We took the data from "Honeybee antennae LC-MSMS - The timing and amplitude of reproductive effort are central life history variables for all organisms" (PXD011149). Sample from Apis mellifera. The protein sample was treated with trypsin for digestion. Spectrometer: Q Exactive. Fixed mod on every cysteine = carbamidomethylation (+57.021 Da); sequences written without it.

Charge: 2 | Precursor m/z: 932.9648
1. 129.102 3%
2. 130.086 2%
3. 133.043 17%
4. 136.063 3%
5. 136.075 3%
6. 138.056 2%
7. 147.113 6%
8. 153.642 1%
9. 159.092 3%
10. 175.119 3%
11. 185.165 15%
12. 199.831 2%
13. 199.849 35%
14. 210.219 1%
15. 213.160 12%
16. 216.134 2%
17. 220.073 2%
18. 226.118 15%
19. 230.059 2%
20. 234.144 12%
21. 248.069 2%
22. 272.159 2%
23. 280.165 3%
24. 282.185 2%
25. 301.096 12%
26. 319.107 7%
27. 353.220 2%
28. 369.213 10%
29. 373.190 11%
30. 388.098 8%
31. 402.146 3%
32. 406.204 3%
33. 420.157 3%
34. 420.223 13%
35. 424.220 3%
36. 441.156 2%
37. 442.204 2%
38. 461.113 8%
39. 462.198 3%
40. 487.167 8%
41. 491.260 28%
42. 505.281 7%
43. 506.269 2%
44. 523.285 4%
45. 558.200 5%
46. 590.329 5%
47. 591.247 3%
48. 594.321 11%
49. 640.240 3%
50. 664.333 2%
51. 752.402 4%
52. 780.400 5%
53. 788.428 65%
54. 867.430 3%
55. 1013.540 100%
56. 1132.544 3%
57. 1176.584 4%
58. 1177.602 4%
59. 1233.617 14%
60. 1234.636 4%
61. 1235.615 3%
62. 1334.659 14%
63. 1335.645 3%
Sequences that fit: {"LVCSATGYPQPTVAWSK": "99%"}
Elemental formula: C84H129N21O25S
Error: -2.1 ppm
Matched intensity: 71%
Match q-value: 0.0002
Taxon: Apis mellifera
Measured neutral mass: 1863.915 Da
Fragment annotation: 1013.540 (y_9) | 788.428 (y_7) | 491.260 (y_4) | 133.043 (immonium C(cam)) | 226.118 (int PQ) | 185.165 (a_2) | 1233.617 (y_11) | 420.223 (y_3) | 234.144 (y_2) | 301.096 (int CSA-H2O) | 213.160 (b_2) | 373.190 (b_3) | 594.321 (int PQPTVA) | 369.213 (int PTVA) | 319.107 (int CSA) | 147.113 (y_1) | 590.329 (y_5) | 523.285 (int PQPTV) | 424.220 (int PQPT) | 159.092 (immonium W) | 420.157 (int CSAT) | 129.102 (y_1-H2O) | 136.075 (immonium Y) | 248.069 (int CS) | 230.059 (int CS-H2O) | 216.134 (y_2-H2O) | 130.086 (y_1-NH3) | 220.073 (int CS-CO) | 272.159 (int TVA)